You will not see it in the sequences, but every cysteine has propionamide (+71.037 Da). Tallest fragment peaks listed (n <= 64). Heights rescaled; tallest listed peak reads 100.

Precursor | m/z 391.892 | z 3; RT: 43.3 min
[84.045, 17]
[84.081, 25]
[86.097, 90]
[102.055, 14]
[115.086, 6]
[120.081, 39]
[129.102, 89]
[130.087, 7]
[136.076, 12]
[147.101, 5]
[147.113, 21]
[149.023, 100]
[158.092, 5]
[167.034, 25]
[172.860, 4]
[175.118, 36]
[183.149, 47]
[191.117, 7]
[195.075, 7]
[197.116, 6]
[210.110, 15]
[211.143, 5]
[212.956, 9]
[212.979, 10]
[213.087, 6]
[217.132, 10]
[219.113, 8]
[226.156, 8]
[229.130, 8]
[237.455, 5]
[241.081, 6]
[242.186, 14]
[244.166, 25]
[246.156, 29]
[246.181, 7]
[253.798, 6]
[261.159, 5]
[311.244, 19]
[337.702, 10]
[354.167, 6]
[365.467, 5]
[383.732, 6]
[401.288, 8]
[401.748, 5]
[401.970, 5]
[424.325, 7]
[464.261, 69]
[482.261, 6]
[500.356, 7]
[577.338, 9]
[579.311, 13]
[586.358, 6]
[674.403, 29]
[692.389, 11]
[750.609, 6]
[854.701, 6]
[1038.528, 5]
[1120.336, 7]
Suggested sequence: EELKPIAFAR
ID confidence: 0.99
Also possible: none close
Calculated mass: 1172.6554 Da
Explained intensity: 44%
Backbone bonds with an ion: 7 of 9
Protein: Lipoamide acyltransferase component of branched-chain alpha-keto acid dehydrogenase complex, mitochondrial (DBT, P11181)
Protein's organism: Bos taurus
Neutral mass: 1172.654 Da
Stretches of unproven order: E1-L3
Labelled peaks: 175.118 -> y1 | 246.156 -> y2 | 197.116 -> y3^2 | 464.261 -> y4 | 577.338 -> y5 | 674.403 -> y6 | 337.702 -> y6^2 | 401.748 -> y7^2 | 158.092 -> y1-NH3 | 229.130 -> y2-NH3 | 241.081 -> b2-H2O | 354.167 -> b3-H2O | 482.261 -> b4-H2O | 579.311 -> b5-H2O | 692.389 -> b6-H2O | 102.055 -> a1 | 84.045 -> immonium E-H2O | 84.081 -> immonium K-NH3 | 86.097 -> immonium L/I | 120.081 -> immonium F

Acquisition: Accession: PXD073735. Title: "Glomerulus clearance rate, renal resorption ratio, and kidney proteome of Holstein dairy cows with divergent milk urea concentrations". This one is from Bos taurus. Sample conditions: strain: German Holstein; material: kidney cortex and medulla; medium: total mixed ration, 15% crude protein. Protein cleavage by trypsin. What were the spectra measured on? Q Exactive HF.